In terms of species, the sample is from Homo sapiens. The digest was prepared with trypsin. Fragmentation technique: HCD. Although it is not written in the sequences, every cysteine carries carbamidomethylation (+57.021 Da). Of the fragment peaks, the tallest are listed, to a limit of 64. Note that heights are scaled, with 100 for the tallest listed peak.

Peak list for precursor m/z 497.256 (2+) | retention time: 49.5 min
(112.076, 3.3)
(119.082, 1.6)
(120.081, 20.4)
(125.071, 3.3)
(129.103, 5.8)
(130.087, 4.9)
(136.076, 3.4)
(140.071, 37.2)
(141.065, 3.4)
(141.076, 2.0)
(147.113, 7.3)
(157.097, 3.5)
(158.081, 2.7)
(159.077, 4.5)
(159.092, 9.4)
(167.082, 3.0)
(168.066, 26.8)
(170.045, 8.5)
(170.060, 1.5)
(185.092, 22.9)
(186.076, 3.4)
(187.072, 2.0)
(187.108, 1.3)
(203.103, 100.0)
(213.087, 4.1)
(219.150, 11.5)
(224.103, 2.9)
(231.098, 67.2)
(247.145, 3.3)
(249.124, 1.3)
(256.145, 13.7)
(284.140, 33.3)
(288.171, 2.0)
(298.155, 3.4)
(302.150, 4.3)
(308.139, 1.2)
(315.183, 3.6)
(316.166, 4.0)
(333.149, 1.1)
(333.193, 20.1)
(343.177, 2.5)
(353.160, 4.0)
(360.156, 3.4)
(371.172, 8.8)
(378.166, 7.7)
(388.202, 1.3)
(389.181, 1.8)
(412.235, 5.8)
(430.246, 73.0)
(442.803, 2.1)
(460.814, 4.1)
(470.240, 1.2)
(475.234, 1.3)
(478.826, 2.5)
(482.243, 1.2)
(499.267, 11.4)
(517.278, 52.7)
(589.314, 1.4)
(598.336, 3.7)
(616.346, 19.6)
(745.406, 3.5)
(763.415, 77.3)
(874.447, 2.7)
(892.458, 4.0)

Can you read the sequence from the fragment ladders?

The 2+ precursor ion, m/z 497.256, has neutral mass 992.497 Da.

y series | from C-terminus | start H2O + H+ (19.018):
y1 147.113: +128.095 = K
y2 333.193: +186.080 = W
y3 430.246: +97.053 = P
y4 517.278: +87.032 = S
y5 616.346: +99.068 = V
y6 763.415: +147.069 = F
y7 892.458: +129.043 = perhaps E
MH+ minus the last y ion: 101.05 = T

Series: b; read from: N-terminus; start: a proton (1.007):
b2 231.098: +230.091 = perhaps E + T, or M + V (order unknown)
b3 378.166: +147.068 = F

Together the steps give T[129.043 Da]FVSPWK, with each open stretch written as its mass.

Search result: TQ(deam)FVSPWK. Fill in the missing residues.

Q(deam) weighs 129.043, for the gap of 129.043.
Its calculated mass is 992.497 Da, and the precursor gives 992.497.

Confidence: 99%
Ion assignments: 120.08 imm(F); 129.10 y1-H2O; 130.09 y1-NH3; 147.11 y1; 157.10 SP-CO internal; 159.09 imm(W); 167.08 SP-H2O internal; 185.09 SP internal; 187.11 VS internal; 203.10 a2; 213.09 b2-H2O; 219.15 FV-CO internal; 231.10 b2; 247.15 FV internal; 256.15 PW-CO internal; 284.14 PW internal; 315.18 y2-H2O; 316.17 y2-NH3; 333.19 y2; 353.16 SPW-H2O internal; 360.16 b3-H2O; 371.17 SPW internal; 378.17 b3; 412.24 y3-H2O; 430.25 y3; 470.24 VSPW internal; 499.27 y4-H2O; 517.28 y4; 598.34 y5-H2O; 616.35 y5; 745.41 y6-H2O; 763.42 y6; 874.45 y7-H2O; 892.46 y7